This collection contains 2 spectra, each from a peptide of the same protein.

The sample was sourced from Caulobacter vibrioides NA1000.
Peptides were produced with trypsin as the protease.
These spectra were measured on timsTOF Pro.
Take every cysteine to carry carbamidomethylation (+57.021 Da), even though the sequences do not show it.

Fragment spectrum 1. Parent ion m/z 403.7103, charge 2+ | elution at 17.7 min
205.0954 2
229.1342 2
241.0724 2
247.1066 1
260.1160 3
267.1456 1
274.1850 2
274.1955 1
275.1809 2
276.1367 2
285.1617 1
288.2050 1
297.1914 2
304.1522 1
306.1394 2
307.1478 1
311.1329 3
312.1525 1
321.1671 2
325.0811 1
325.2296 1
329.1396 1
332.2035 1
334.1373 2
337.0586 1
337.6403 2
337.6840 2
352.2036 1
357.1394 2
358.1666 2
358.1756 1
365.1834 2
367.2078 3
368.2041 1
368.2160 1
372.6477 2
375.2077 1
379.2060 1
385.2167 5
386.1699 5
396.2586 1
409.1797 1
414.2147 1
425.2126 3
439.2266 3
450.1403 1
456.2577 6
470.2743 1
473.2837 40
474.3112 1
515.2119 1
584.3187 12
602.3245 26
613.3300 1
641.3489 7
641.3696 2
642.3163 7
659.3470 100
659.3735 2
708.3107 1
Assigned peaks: 274.19 [y2], 473.28 [y4], 602.32 [y5], 659.35 [y6], 205.10 [b2], 334.14 [b3], 385.22 [y3-NH3], 456.26 [y4-NH3], 584.32 [y5-H2O], 641.35 [y6-H2O], 642.32 [y6-NH3], 321.17 [y6-H2O++], 306.14 [a3]
Potential peptides: {"FGEAQVR": "fairly confident, 95%"}

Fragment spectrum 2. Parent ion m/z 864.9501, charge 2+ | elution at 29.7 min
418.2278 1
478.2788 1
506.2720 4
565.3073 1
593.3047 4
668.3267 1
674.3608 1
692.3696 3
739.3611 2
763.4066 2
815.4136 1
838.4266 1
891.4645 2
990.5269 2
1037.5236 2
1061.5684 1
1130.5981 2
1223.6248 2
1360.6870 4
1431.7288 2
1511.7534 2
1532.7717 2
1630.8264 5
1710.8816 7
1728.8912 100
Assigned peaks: 418.23 [y4], 668.33 [y6], 739.36 [y7], 838.43 [y8], 1037.52 [y10], 1223.62 [y12], 1360.69 [y13], 1431.73 [y14], 1532.77 [y15], 815.41 [y16++], 506.27 [b5], 593.30 [b6], 692.37 [b7], 763.41 [b8], 891.46 [b9], 990.53 [b10], 1061.57 [b11], 1511.75 [b15], 674.36 [b7-H2O], 1130.60 [b12-H2O], 478.28 [a5], 565.31 [a6], 1728.89 [parent]
Potential peptides: {"VPTAHSVAQVASYAEAK": "confident, 99%"}

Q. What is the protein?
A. Prolyl 4-hydroxylase, alpha subunit (CCNA_02912, A0A0H3CBT9).

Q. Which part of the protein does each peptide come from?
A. FGEAQVR (73-79), VPTAHSVAQVASYAEAK (212-228).

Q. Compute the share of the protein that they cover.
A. 10% of the sequence (24 out of 243 residues).